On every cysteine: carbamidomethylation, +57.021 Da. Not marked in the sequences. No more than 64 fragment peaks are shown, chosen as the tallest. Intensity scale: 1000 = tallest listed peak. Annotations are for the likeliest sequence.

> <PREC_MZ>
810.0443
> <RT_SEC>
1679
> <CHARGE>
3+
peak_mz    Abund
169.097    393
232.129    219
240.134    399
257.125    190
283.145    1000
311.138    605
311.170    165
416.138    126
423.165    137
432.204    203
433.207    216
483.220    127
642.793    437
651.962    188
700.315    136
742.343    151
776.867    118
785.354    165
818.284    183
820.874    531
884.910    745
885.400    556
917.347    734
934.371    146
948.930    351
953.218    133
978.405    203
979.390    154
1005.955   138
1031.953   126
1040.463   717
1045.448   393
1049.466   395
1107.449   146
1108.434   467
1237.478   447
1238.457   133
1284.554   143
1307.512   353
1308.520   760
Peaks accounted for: 232.129 = y3 +AAA; 416.138 = b3 +M(+15.99)MH; 818.284 = b7; 917.347 = b8 +V; 1045.448 = b9 +K; 1284.554 = b12 +PAA; 642.793 = b12(2+); 785.354 = b15(2+) +PTS; 820.874 = b16(2+) +A; 884.910 = b17(2+) +Q; 948.930 = b18(2+) +Q; 1005.955 = b20(2+) +GG; 1049.466 = b21(2+) +S; 1040.463 = b21-H2O(2+); 169.097 = internal PA; 240.134 = internal PAA; 257.125 = internal QQ
Putative peptide: M(+15.99)MHGTDEVKPAAPTSAQQGGSVAAA
Chance of being right: 60%
Lower-ranked matches: MM(+15.99)HGTDEVKPAAPTSAQQGGSVAAA [35%]
From protein: Proton/peptide symporter family protein (MXAN_2607, Q1D947)
Taxon: Myxococcus xanthus
Observed mass: 2427.111 Da

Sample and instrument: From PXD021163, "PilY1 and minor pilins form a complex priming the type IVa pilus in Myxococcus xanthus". The sample was sourced from Myxococcus xanthus DK 1622. Recorded for this sample: strain: DK1622 derivative. Proteolytic enzyme: trypsin. Instrument = Q Exactive.